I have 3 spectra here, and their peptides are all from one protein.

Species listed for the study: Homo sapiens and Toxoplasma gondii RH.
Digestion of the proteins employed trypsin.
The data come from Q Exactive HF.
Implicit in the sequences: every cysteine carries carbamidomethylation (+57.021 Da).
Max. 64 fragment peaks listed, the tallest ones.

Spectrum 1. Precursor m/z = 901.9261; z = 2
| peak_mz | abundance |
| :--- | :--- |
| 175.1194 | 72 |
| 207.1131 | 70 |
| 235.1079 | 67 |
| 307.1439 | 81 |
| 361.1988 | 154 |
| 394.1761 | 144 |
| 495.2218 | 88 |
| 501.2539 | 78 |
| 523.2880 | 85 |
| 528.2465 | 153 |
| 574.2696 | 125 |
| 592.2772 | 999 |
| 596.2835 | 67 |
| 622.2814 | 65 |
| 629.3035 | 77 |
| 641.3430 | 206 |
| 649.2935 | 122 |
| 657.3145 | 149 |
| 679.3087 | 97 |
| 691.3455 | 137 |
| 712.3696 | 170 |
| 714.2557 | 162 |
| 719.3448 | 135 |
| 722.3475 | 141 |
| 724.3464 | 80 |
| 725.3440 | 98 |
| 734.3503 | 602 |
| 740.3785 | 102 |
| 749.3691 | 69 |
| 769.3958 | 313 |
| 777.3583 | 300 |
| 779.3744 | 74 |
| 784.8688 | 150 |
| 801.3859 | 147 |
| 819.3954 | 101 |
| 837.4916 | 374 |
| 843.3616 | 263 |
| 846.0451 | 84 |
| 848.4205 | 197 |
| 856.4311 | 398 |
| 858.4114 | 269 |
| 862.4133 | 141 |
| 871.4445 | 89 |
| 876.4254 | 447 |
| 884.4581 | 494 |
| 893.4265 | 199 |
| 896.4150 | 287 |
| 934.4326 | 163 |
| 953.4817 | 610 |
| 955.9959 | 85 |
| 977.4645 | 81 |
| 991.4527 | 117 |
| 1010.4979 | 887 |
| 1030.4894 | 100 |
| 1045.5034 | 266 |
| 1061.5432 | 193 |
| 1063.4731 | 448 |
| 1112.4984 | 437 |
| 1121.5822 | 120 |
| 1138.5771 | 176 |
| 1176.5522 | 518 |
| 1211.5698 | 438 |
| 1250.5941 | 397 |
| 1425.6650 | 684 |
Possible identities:
1. SFTPGHLEDQVPTSCK (0.99)
Assigned peaks:
207.11,a2
235.11,b2
307.14,y2
394.18,y3
495.22,y4
574.27,y5-H2O
592.28,y5
649.29,internal PGHLED
657.31,y11 2+
691.35,y6
725.34,y13-H2O 2+
734.35,y13 2+
740.38,b7
784.87,y14 2+
801.39,y7-H2O
858.41,y15 2+
934.43,y8
1063.47,y9
1112.50,b10
1176.55,y10
1211.57,b11

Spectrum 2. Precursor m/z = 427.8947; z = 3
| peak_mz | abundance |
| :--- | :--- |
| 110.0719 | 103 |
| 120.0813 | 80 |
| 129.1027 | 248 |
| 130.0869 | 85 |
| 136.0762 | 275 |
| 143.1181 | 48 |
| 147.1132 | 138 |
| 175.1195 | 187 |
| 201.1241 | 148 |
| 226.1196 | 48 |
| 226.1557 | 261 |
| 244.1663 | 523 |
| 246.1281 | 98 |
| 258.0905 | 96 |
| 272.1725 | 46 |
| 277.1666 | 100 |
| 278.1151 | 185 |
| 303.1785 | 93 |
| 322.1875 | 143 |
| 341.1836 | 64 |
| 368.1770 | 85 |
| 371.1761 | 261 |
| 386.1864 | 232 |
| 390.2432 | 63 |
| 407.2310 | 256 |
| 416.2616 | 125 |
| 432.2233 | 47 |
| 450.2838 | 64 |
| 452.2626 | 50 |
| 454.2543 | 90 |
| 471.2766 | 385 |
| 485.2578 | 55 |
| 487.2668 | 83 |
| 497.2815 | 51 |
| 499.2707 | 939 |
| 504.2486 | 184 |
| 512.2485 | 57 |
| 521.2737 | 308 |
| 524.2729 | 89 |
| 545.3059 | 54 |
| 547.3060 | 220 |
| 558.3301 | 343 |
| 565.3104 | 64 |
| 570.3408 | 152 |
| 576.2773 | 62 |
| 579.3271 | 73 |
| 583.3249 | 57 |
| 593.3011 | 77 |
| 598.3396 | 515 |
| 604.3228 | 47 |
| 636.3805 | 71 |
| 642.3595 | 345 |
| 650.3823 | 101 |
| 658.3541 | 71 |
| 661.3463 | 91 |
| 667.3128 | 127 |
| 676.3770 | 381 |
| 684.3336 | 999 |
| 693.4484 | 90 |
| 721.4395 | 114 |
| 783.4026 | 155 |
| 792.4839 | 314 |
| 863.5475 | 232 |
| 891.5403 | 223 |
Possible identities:
1. KPCIVYNYPK (0.99)
Assigned peaks:
129.10,y1-H2O
130.09,y1-NH3
136.08,Y immonium
147.11,y1
226.16,b2
244.17,y2
258.09,internal PC
278.12,internal YN
368.18,b3-H2O
371.18,internal PCI
386.19,b3
407.23,y3
471.28,a4
499.27,b4
504.25,y4-NH3
521.27,y4
570.34,a5
598.34,b5
667.31,y5-NH3
684.33,y5
783.40,y6

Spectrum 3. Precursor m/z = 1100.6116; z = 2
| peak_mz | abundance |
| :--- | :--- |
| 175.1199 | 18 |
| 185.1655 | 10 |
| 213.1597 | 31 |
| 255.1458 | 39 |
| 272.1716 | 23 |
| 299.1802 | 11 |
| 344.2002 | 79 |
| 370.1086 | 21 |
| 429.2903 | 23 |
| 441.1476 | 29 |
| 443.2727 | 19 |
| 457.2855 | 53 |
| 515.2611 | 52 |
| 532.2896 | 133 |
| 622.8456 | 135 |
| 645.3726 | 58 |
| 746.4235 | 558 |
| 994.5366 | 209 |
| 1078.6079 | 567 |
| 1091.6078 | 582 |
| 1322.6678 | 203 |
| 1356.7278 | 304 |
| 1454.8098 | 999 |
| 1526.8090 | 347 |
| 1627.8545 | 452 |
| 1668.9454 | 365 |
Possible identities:
1. LVMLVTGIENIRDTIPYPR (0.99)
Assigned peaks:
175.12,y1
185.17,a2
213.16,b2
255.15,y2-NH3
272.17,y2
344.20,b3
429.29,a4
443.27,internal VMLV
457.29,b4
515.26,y4-NH3
532.29,y4
622.85,y10 2+
645.37,y5
746.42,y6
994.54,y17 2+
1091.61,parent-H2O 2+
1454.81,b13
1526.81,y13-NH3
1627.85,y14-NH3
1668.95,b15

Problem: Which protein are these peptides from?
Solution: asparagine--tRNA ligase (BN1205_017780, B9Q605, Toxoplasma gondii).

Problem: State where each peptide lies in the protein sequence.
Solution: SFTPGHLEDQVPTSCK (143-158), KPCIVYNYPK (562-571), LVMLVTGIENIRDTIPYPR (651-669).

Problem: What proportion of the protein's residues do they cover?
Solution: covered=45; length=676 residues; coverage=7%